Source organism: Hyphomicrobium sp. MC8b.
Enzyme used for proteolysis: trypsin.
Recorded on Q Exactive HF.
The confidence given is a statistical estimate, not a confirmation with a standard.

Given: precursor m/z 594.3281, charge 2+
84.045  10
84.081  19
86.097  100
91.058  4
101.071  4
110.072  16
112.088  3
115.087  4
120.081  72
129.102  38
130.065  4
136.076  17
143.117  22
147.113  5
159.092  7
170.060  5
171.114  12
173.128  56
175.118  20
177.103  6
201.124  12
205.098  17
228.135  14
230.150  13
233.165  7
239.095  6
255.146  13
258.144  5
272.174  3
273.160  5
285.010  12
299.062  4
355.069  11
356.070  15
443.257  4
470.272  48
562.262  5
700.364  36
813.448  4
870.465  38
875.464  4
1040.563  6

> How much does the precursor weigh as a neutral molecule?
Neutral mass: 1186.642 Da; formula: (m/z − 1.00728) × 2.

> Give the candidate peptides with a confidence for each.
#1 FGLGLTEPTPR: 90%

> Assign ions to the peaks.
86.10 = imm L/I, 120.08 = imm F, 470.27 = y4, 870.47 = y8, 700.36 = y6, 143.12 = internal GL-CO, 175.12 = y1, 205.10 = b2, 228.14 = internal GLG, 255.15 = y2-NH3, 171.11 = internal GL, 84.05 = imm E-H2O, 1040.56 = y10, 177.10 = a2, 813.45 = y7, 272.17 = y2, 112.09 = imm R-NH3

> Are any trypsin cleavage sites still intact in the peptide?
Zero.

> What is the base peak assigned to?
The ion at m/z 86.097 is imm L/I, corresponding to the immonium ion of leucine or isoleucine.